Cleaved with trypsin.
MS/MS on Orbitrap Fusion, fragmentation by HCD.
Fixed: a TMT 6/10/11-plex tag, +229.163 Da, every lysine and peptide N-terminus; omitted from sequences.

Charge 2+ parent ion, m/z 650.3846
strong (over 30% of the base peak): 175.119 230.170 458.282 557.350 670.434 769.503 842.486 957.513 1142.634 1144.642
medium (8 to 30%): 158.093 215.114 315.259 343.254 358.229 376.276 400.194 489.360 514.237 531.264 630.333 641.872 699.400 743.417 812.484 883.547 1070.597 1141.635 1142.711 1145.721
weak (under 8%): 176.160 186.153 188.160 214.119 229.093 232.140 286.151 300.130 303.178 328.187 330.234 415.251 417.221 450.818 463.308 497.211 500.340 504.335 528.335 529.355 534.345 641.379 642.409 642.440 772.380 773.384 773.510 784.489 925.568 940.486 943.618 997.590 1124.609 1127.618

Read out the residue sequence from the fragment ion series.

Charge 2+ and m/z 650.3846 put the neutral mass of the precursor at 1298.755 Da.

Beginning at water plus a proton (19.018), read the y ions from the C-terminus:
y1 175.119: +156.101 = R
y2 232.140: +57.021 = G
y3 303.178: +71.038 = A
y4 417.221: +114.043 = N
y5 531.264: +114.043 = N
y6 630.333: +99.069 = V
y7 743.417: +113.084 = L/I
y8 842.486: +99.069 = V
y9 957.513: +115.027 = D
MH+ exceeds the last y ion by 342.25, corresponding to L/I with the terminal +229.16

b ions, from the N-terminus, starting at a proton (1.007):
b1 343.254: +342.247 = L/I with the terminal +229.16
b2 458.282: +115.028 = D
b3 557.350: +99.068 = V
b4 670.434: +113.084 = L/I
b5 769.503: +99.069 = V
b6 883.547: +114.044 = N
b7 997.590: +114.043 = N
Whole peptide (MH+, less water) minus the last b ion: 284.16 = tentatively Q + R, order unknown

The peptide assignment is LDVLVNNAGR, for which the calculated mass is 1298.751 Da. Caveat: nothing in these steps tells L from I.

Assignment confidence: 0.99
Matched peaks: 230.170 (whole tag); 458.282 (b2); 670.434 (b4); 842.486 (y8); 557.350 (b3); 957.513 (y9); 769.503 (b5); 175.119 (y1); 343.254 (b1); 315.259 (a1); 743.417 (y7); 883.547 (b6); 158.093 (y1-17); 641.872 (parent-17^2); 630.333 (y6); 531.264 (y5); 514.237 (y5-17); 400.194 (y4-17); 215.114 (y2-17); 997.590 (b7); 229.093 (int(NN)); 303.178 (y3); 641.379 (parent-18^2); 417.221 (y4); 286.151 (y3-17); 529.355 (a3); 232.140 (y2); 328.187 (int(DVL)); 642.440 (a4); 300.130 (int(NNA)); 940.486 (y9-17); 214.119 (int(VN))